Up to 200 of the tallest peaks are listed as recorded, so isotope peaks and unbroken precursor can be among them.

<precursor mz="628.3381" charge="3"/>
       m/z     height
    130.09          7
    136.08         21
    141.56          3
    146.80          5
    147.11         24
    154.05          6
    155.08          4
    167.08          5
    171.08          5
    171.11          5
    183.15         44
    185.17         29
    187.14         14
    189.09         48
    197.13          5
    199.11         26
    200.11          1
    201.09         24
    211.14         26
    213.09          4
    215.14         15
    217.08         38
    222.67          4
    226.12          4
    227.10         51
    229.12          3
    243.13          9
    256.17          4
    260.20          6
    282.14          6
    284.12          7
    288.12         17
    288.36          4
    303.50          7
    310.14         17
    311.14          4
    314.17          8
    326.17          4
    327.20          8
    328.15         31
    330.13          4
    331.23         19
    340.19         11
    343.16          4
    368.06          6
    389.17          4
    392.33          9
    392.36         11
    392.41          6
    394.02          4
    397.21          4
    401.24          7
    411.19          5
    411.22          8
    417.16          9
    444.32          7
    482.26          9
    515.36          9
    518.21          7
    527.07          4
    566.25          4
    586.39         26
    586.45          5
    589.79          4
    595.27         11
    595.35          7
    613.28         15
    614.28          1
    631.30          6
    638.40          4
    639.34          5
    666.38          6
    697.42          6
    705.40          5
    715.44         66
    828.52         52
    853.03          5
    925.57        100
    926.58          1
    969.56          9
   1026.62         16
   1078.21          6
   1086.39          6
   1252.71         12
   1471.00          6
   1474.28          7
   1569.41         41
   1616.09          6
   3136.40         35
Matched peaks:
147.11  y1
260.20  y2
331.23  y3
444.32  y4
515.36  y5
586.39  y6
715.44  y7
828.52  y8
925.57  y9
1026.62  y10
1252.71  y12
217.08  b2
288.12  b3
417.16  b4
631.30  b6
130.09  y1-NH3
697.42  y7-H2O
613.28  b6-H2O
189.09  a2
389.17  a4
171.11  int. TP-CO
183.15  int. PL-CO
187.14  int. LT-CO
197.13  int. LT-H2O
199.11  int. TP
201.09  int. EA
211.14  int. PL
215.14  int. LT
227.10  int. PE
243.13  int. EL
256.17  int. AAL
310.14  int. TPE-H2O
314.17  int. AEL
327.20  int. AALA
328.15  int. TPE
330.13  int. EAE
340.19  int. PLE
411.22  int. PLEA
482.26  int. PLEAA
595.35  int. PLEAAL
200.11  int. TP 13C
311.14  int. TPE-H2O 13C
926.58  y9 13C
Best candidate: SEAELTPETPLEAALALK 99%
PTMs: none | Theoretical neutral mass: 1881.9935 Da | Precursor mass error: -0.6 ppm | Share of listed intensity explained: 70% | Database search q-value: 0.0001 | From protein: Putative heat shock protein 70 (Hsp70)-interacting protein (G4VMR7) | Position in protein: 54-71 | Organism: Schistosoma mansoni

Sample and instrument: The biological source of the sample is Schistosoma mansoni. Recorded for this sample: material: esophageal fragment; time: adult, 45 days after mouse infection. Protein digestion was performed with trypsin.